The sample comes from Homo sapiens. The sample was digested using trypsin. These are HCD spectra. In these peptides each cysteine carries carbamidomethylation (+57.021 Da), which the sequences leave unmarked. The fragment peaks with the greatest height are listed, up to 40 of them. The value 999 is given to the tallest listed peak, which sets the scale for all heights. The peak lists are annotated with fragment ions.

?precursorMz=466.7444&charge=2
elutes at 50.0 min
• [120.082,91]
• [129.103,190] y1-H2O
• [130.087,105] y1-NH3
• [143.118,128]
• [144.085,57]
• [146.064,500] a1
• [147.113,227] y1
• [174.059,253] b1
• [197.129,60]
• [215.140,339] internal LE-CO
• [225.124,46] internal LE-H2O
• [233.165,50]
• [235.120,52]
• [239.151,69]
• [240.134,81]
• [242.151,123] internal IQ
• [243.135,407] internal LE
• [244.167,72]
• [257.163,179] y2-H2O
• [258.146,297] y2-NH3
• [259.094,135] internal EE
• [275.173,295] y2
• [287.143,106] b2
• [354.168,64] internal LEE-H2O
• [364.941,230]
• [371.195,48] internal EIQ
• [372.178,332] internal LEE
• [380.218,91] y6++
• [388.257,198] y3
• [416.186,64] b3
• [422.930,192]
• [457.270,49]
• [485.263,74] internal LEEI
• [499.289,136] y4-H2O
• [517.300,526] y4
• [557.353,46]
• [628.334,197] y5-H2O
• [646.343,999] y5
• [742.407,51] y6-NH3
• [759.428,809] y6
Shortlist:
1. (ac)-MLEEIQK [80%]
2. (ac)-MIEELQK [20%]
Measured neutral mass: 931.474 Da